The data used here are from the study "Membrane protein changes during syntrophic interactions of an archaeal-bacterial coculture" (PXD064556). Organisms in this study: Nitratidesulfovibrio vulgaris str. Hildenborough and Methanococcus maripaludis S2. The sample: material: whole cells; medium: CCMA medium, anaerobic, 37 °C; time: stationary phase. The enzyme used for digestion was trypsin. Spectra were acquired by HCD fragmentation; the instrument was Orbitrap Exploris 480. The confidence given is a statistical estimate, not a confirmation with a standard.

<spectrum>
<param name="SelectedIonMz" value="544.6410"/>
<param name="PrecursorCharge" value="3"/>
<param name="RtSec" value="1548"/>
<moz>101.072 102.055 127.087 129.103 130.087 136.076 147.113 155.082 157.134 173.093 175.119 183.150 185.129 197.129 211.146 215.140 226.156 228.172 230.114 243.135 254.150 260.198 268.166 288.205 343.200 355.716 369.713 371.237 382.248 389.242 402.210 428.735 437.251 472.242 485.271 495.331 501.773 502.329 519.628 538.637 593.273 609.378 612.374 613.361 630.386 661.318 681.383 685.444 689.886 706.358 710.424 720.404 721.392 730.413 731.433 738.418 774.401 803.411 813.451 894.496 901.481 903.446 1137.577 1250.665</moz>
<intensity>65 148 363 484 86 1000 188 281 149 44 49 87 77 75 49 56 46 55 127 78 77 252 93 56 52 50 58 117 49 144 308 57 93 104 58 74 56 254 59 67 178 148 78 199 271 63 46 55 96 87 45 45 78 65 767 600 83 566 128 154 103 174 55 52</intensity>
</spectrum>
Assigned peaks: 136.076 is immonium Y; 731.433 is y6; 738.418 is b7; 129.103 is y1-H2O; 127.087 is a2; 155.082 is b2; 630.386 is y5; 502.329 is y4; 260.198 is y2; 613.361 is y5-NH3; 147.113 is y1; 894.496 is y7; 102.055 is immonium E; 609.378 is b6; 389.242 is y3; 230.114 is int. TQ; 472.242 is int. TQIE; 901.481 is b8; 689.886 is y11^2; 130.087 is y1-NH3; 612.374 is y5-H2O; 243.135 is int. IE; 721.392 is b7-NH3; 254.150 is b3; 197.129 is int. PV; 495.331 is b5; 538.637 is prec-H2O^3; 101.072 is immonium Q; 730.413 is y12-H2O^2; 369.713 is b7^2; 485.271 is int. KINE; 215.140 is int. IE-CO; 501.773 is b9^2; 228.172 is int. VK; 1137.577 is y9; 1250.665 is y10; 343.200 is int. TQI; 382.248 is b4; 226.156 is a3; 720.404 is b7-H2O; 710.424 is a7
Peptide matches: {"GPVKINEYTQIELK": 0.99}
Calculated monoisotopic mass: 1630.8930 Da
Mass error: +5.0 ppm
Matched intensity: 73%
Bond coverage: 12 of 13
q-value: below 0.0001
Protein: CDC48 cell division cycle protein family member (MMP0176, Q6M0U2)